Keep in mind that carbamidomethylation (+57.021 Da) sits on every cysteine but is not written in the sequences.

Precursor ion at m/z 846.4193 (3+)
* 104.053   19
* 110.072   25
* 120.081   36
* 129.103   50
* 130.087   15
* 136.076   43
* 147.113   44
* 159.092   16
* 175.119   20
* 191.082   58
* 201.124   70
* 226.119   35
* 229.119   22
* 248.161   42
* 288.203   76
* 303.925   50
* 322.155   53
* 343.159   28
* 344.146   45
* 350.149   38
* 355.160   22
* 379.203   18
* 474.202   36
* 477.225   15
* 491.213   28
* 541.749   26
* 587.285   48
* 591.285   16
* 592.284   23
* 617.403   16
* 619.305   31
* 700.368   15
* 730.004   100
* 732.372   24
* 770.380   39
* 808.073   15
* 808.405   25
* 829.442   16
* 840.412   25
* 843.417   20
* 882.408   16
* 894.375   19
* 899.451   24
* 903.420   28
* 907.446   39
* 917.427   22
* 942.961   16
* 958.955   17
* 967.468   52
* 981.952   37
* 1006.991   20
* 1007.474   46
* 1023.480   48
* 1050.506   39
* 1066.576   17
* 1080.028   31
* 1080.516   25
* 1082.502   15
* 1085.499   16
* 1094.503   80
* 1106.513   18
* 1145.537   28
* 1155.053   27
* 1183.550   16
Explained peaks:
147.113: y1
248.161: y2
379.203: y3
903.420: y14²⁺
967.468: y15²⁺
1155.053: y18²⁺
770.380: y18³⁺
808.073: y19³⁺
229.119: b2
344.146: b3
491.213: b4
958.955: b15²⁺
1023.480: b16²⁺
1080.028: b17²⁺
1145.537: b18²⁺
129.103: y1-H2O
130.087: y1-NH3
732.372: y6-H2O
843.417: b7-H2O
201.124: a2
840.412: parent-H2O³⁺
104.053: imm. M
110.072: imm. H
120.081: imm. F
808.405: y19³⁺+i
Call: DIDFLKEEEHDRFLEEIMTK (confidence 90%)
Formula: C112H173N27O38S
Monoisotopic mass: 2536.2156 Da
Mass error: +8.1 ppm
Cleavages seen: 11 of 19
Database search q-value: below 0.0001
Protein match: Inosine-5'-monophosphate dehydrogenase 2 (Impdh2, P24547)
Organism: Mus musculus
Order not shown by the fragments: E7-E15

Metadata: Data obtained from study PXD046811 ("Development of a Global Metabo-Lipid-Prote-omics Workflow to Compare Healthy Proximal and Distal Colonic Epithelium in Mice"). Sampled organism(s): Mus musculus. Sample conditions: genotype: wild type; health: healthy. Enzyme used for proteolysis: trypsin. Instrument = Q Exactive HF-X; fragmentation = HCD.